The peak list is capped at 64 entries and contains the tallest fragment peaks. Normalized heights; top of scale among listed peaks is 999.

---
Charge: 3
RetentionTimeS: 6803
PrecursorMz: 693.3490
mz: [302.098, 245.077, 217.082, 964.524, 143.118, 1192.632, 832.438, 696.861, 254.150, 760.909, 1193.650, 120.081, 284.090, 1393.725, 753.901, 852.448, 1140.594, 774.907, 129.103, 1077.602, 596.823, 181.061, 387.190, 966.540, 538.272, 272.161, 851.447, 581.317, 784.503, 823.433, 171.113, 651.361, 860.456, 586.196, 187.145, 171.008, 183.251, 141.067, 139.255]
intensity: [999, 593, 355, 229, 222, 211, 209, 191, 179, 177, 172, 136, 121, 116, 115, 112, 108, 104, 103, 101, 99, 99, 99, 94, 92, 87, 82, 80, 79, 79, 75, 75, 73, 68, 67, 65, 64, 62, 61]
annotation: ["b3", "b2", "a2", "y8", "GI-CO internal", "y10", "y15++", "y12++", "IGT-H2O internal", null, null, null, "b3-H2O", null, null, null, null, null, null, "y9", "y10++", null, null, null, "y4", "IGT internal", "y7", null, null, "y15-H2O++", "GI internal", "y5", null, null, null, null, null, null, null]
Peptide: DEGIGTLAEN(+0.98)LLEALREHP (98%)
Modified residues: deamidation on N10 | Calculated monoisotopic mass: 2077.0328 Da | Precursor error: -3.7 ppm | Backbone bonds with an ion: 10 of 18 | Neutral mass: 2077.025 Da

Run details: The sample was digested using Asp-N. Instrument: Orbitrap Exploris 480 (fragmentation by HCD).